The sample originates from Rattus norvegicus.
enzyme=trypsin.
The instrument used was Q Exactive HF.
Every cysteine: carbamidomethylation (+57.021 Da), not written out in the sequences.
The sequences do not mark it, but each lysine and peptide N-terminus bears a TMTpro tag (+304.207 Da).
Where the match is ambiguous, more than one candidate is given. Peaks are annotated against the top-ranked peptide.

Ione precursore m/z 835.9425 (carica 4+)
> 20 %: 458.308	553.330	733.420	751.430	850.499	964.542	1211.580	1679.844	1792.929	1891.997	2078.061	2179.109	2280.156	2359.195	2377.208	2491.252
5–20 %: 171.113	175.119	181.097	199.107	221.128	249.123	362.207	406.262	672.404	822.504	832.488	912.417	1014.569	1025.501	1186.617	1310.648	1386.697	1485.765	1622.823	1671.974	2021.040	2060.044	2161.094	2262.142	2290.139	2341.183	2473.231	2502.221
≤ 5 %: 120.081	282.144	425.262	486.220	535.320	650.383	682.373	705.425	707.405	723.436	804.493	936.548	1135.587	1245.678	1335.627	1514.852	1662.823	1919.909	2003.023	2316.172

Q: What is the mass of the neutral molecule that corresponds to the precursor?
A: The calculation (m/z − 1.00728) × 4 returns 3339.741 Da.

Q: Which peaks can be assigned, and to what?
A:
y1: 175.119
y4: 458.308
y6: 672.404
y9: 1014.569
y11: 1186.617
y13: 1386.697
y14: 1485.765
y15: 1622.823
y16: 1679.844
y17: 1792.929
y18: 1891.997
y19: 2021.040
y20: 2078.061
y21: 2179.109
y22: 2280.156
y23: 2377.208
y24: 2491.252
b1: 406.262
b2: 553.330
b3: 650.383
b4: 751.430
b5: 850.499
b6: 964.542
y16-NH3: 1662.823
y19-H2O: 2003.023
y20-H2O: 2060.044
y21-H2O: 2161.094
y22-H2O: 2262.142
y23-H2O: 2359.195
y24-H2O: 2473.231
b2-H2O: 535.320
b4-H2O: 733.420
b5-H2O: 832.488
b9-H2O: 1245.678
a4: 723.436
a5: 822.504
a6: 936.548
internal IG: 171.113
internal PT-H2O: 181.097
internal PT: 199.107
internal PTTGE: 486.220
F immonium: 120.081

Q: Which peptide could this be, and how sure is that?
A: TFPTVNPTTGEVIGHVAEGDRADVDLAVR (prob. 99%)

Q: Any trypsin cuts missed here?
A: The chain stayed uncut after R21, which makes 1.